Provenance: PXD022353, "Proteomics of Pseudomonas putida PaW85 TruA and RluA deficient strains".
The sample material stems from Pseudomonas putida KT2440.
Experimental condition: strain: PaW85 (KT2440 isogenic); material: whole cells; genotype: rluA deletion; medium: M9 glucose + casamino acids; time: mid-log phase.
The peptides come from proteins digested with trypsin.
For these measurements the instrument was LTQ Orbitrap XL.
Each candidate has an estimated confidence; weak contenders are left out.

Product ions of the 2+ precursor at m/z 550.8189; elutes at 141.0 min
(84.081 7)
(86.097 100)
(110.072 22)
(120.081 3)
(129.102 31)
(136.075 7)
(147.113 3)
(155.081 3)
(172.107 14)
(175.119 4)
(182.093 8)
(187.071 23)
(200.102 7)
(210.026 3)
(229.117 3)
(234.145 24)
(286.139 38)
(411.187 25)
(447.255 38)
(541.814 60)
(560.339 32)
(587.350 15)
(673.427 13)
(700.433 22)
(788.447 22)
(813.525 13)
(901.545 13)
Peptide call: QALDLLGGVSK
Probability correct: 0.50
Other possibilities: QAIDLLGGVSK (confidence 0.50)
These differ only by I and L, which have the same mass.
Neutral mass: 1099.623 Da
Explained peaks (top candidate):
147.113 y_1+ +K
234.145 y_2+ +S
447.255 y_5+ +GGV
560.339 y_6+ +L
673.427 y_7+ +L
788.447 y_8+ +D
901.545 y_9+ +L
200.102 b_2+ +QA
129.102 y_1-H2O+
182.093 b_2-H2O+
411.187 b_4-NH3+
172.107 a_2+
541.814 precursor-H2O++
229.117 internal-LD
84.081 immonium K-NH3
86.097 immonium L/I